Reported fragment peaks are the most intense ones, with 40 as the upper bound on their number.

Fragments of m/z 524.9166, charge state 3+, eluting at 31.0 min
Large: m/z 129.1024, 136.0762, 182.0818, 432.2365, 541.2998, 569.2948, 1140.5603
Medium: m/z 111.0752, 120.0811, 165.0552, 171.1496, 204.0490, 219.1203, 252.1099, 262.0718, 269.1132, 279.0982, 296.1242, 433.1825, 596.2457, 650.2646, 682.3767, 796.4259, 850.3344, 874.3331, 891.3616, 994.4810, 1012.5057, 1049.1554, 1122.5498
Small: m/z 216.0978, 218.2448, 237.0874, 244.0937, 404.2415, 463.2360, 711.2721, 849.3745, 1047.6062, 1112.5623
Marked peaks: y1 +Y 182.08; y2 +N 296.12; y3 +H 433.18; y7 891.36; b3 +RFQ 432.24; b4 +H 569.29; b5 +L 682.38; b6 +N 796.43; b7^2 +E 463.24; b8 +S 1012.51; b9 +Q 1140.56; y2-NH3 279.10; y7-NH3 874.33; b8-H2O 994.48; b9-H2O 1122.55; a3 404.24; a4 541.30; a9 1112.56; int SQ 216.10; int NE 244.09; int HN 252.11; Imm-F 120.08; Imm-Y 136.08
Sequence: RFQHLNESQHNY (99%)
Mods: none; Elemental formula: C68H97N23O21; Calculated monoisotopic mass: 1571.7229 Da; Error: +3.2 ppm; Bonds covered: 9 of 11; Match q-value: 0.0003; Measured neutral mass: 1571.728 Da; Residues whose order the peaks leave open: R1-Q3

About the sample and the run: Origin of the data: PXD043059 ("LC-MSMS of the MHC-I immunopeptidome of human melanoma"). The biological source of the sample is Homo sapiens. Digestion enzyme: none used. These spectra were measured on orbitrap.